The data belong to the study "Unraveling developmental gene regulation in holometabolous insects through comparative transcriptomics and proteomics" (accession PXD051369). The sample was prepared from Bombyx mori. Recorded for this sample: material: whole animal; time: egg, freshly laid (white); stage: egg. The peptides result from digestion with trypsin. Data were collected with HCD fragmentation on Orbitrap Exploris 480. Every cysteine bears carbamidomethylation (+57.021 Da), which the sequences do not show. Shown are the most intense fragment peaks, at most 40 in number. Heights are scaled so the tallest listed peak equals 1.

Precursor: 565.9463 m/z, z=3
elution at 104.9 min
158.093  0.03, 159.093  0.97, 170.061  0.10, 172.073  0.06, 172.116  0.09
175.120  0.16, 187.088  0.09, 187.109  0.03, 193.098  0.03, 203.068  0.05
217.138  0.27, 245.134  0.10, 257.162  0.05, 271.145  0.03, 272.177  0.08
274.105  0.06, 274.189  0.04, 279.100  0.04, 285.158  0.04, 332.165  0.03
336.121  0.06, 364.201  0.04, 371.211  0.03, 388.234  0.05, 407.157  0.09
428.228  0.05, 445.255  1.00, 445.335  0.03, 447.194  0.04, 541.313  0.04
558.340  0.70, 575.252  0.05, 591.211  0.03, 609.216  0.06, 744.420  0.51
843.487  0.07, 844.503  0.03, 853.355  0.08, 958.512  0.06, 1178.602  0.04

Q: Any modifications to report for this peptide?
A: Negative.

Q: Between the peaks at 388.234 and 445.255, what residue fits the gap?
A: They sit 57.021 apart, and that matches glycine (G) (residue mass 57.021).

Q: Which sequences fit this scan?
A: MLSDAGYDVWLGNVR
ID confidence: 0.99

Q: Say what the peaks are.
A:
158.093  y1-NH3
159.093  immonium W
172.073  GN internal
175.120  y1
203.068  SD internal
217.138  a2
245.134  b2
257.162  y2-NH3
274.105  SDA internal
274.189  y2
279.100  YD internal
285.158  LGN internal
332.165  b3
336.121  GYD internal
364.201  y6-NH3 2+
371.211  y3-NH3
388.234  y3
407.157  DAGY internal
428.228  y4-NH3
445.255  y4
447.194  b4
541.313  y5-NH3
558.340  y5
575.252  b6
744.420  y6
843.487  y7
958.512  y8
1178.602  y10